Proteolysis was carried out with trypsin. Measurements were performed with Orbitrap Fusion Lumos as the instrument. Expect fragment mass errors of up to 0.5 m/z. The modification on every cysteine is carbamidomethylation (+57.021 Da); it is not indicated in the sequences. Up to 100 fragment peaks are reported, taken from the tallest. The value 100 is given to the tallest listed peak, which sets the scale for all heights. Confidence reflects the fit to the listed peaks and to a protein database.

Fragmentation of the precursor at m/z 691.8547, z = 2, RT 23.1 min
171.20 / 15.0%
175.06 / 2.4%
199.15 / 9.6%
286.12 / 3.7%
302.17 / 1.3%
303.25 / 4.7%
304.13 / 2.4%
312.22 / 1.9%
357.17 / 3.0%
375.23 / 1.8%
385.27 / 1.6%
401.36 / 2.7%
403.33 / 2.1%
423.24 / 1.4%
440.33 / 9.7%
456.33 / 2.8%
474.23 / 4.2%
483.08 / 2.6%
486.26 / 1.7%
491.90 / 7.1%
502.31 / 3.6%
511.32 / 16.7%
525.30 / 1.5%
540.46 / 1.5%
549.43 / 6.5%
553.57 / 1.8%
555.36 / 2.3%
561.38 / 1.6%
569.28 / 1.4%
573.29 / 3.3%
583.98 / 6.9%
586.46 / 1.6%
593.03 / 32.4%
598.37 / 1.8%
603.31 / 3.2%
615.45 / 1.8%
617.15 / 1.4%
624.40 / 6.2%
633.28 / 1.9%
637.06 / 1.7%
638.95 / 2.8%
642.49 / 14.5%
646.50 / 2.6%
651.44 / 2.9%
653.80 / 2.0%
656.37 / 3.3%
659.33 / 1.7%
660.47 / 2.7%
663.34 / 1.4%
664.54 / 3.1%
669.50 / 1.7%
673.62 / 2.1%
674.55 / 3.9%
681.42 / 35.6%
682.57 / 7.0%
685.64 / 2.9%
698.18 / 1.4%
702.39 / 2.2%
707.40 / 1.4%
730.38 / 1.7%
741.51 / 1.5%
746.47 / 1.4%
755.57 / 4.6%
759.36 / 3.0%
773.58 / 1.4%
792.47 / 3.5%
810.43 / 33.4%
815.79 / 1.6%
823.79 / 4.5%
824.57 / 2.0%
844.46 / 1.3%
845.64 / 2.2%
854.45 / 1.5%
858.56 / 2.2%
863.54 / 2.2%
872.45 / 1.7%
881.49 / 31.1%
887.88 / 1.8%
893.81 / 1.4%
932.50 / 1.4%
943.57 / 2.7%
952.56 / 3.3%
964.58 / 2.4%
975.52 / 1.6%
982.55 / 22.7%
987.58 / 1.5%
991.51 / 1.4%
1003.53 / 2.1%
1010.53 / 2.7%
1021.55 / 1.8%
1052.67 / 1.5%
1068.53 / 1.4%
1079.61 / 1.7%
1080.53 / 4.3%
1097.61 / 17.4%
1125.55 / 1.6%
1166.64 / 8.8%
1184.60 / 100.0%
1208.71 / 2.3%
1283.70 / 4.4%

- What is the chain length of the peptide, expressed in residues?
  Number of residues: 13.

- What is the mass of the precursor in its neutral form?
  1381.695 Da, which is the difference m/z − 1.00728 multiplied by 2.

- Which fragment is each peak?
  y1 +R	175.06
y2 +Q	303.25
y3 +H	440.33
y4 +A	511.32
y5 +I	624.40
y6 +G	681.42
y7 +E	810.43
y8 +A	881.49
y9 +T	982.55
y9++	491.90
y10 +D	1097.61
y10++	549.43
y11 +S	1184.60
y11++	593.03
y12 +V	1283.70
y12++	642.49
b2 +VV	199.15
b4 +SD	401.36
b5 +T	502.31
b6 +A	573.29
b7 +E	702.39
b8 +G	759.36
b10 +IA	943.57
b12 +HQ	1208.71
y7-H2O	792.47
y8-H2O	863.54
y9-H2O	964.58
y11-H2O	1166.64
b6-H2O	555.36
a2	171.20
a5	474.23
y6 isotope	682.57

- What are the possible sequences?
  VVSDTAEGIAHQR 99%